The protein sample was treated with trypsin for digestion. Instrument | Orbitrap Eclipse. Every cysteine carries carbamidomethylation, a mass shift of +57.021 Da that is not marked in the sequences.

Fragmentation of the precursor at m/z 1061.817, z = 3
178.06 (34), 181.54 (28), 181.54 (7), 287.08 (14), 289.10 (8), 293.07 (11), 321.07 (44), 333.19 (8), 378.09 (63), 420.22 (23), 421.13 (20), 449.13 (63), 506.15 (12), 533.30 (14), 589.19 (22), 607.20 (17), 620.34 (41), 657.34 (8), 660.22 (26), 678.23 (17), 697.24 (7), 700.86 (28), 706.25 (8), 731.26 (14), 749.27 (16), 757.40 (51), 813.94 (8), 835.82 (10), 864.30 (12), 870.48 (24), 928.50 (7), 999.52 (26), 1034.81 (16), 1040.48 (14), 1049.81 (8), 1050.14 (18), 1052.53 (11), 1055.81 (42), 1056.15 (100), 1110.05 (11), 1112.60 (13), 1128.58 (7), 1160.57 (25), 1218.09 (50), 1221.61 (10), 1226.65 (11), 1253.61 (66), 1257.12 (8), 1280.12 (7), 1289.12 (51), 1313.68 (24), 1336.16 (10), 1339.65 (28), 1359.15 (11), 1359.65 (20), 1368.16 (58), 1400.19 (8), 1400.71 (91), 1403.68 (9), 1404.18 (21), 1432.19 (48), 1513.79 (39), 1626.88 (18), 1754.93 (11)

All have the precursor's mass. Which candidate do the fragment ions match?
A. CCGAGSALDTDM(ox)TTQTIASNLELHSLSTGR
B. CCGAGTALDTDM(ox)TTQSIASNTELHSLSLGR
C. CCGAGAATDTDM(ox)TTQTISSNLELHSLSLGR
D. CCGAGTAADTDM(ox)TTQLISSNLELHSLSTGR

Answer: D

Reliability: almost certain, 99%
Peaks accounted for: internal CGA at 289.10 | a2 at 293.07 | b2 at 321.07 | y3 at 333.19 | b3 at 378.09 | y4 at 420.22 | a4 at 421.13 | b4 at 449.13 | b5 at 506.15 | y5 at 533.30 | b6-H2O at 589.19 | b6 at 607.20 | y6 at 620.34 | y12++ at 657.34 | b7-H2O at 660.22 | b7 at 678.23 | y13++ at 700.86 | b8-H2O at 731.26 | b8 at 749.27 | y7 at 757.40 | y15++ at 813.94 | b9 at 864.30 | y8 at 870.48 | y17++ at 928.50 | y9 at 999.52 | precursor-CH4SO+++ at 1040.48 | y19++ at 1052.53 | precursor-H2O+++ at 1055.81 | precursor-NH3+++ at 1056.15 | y20++ at 1110.05 | y10 at 1112.60 | y21-CH4SO++ at 1128.58 | y21++ at 1160.57 | y22++ at 1218.09 | y23-CH4SO++ at 1221.61 | y11 at 1226.65 | y23++ at 1253.61 | y24-CH4SO++ at 1257.12 | y24-H2O++ at 1280.12 | y24++ at 1289.12 | y12 at 1313.68 | y26-CH4SO++ at 1336.16 | y25++ at 1339.65 | y26-H2O++ at 1359.15 | y26-NH3++ at 1359.65 | y26++ at 1368.16 | y28-CH4SO++ at 1400.19 | y13 at 1400.71 | y27++ at 1403.68 | y27++ isotope at 1404.18 | y28++ at 1432.19 | y14 at 1513.79 | y15 at 1626.88 | y16 at 1754.93